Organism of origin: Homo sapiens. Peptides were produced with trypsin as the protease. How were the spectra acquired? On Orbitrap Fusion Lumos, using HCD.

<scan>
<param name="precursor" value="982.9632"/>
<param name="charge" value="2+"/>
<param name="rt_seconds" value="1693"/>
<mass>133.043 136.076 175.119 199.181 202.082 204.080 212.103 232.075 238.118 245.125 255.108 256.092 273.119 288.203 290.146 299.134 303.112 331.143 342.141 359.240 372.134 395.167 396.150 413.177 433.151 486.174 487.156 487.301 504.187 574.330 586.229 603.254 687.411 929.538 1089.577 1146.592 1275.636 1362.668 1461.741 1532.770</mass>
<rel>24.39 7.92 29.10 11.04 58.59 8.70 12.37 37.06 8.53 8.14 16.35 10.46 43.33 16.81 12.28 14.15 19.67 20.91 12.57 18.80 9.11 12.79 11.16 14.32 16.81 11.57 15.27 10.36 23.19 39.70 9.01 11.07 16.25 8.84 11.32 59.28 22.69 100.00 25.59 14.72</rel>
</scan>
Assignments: y1 (175.12) | y2 (288.20) | y3 (359.24) | y4 (487.30) | y5 (574.33) | y6 (687.41) | y8 (929.54) | y9 (1089.58) | y10 (1146.59) | y11 (1275.64) | y12 (1362.67) | y13 (1461.74) | y14 (1532.77) | b2 (202.08) | b3 (273.12) | b4 (433.15) | b5 (504.19) | b6 (603.25) | b3-H2O (255.11) | b3-NH3 (256.09) | b5-H2O (486.17) | b5-NH3 (487.16) | b6-NH3 (586.23) | a3 (245.13) | int AC[Carbamidomethyl]-CO (204.08) | int AC[Carbamidomethyl] (232.08) | int AC[Carbamidomethyl]A (303.11) | int C[Carbamidomethyl]AV (331.14) | immonium C(cam) (133.04)
Proposed peptide: NSAC[Carbamidomethyl]AVSEGC[Carbamidomethyl]T[Formyl]LLSQALR (prob. 90%)
Calculated monoisotopic mass: 1963.9092 Da; Bonds covered: 15 of 17; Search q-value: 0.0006; Organism: Homo sapiens